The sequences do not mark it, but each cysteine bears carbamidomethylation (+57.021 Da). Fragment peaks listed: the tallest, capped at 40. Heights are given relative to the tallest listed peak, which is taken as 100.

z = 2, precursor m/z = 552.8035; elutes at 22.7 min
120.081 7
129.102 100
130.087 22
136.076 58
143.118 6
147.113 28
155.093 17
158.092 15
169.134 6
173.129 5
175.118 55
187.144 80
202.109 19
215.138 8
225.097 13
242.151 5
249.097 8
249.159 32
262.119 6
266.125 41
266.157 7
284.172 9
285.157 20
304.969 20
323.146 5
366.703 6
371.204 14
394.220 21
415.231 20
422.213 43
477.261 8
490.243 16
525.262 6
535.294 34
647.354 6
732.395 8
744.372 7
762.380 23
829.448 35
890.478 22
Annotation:
147.11: y1 +K
284.17: y2 +H
371.20: y3 +S
647.35: y5 +LY
762.38: y6 +D
890.48: y7 +K
215.14: b2 +TL
129.10: y1-H2O
130.09: y1-NH3
744.37: y6-H2O
187.14: a2
136.08: immonium Y
Call: TLKDLYSHK
How sure: almost certain, 99%
Mods: none
Monoisotopic mass: 1103.5975 Da
Explained intensity: 44%
Bond coverage: 6 of 8
Protein: Cyclic AMP-dependent transcription factor ATF-1 (Atf1, P81269)
Measured neutral mass: 1103.592 Da
Order not fixed by the main ion series: T1-L2, L5-Y6

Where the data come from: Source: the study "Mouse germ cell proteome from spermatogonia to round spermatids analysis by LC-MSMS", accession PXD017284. Sample source (organism): Mus musculus. Proteins were cut into peptides with trypsin. These are HCD spectra acquired on Q Exactive HF.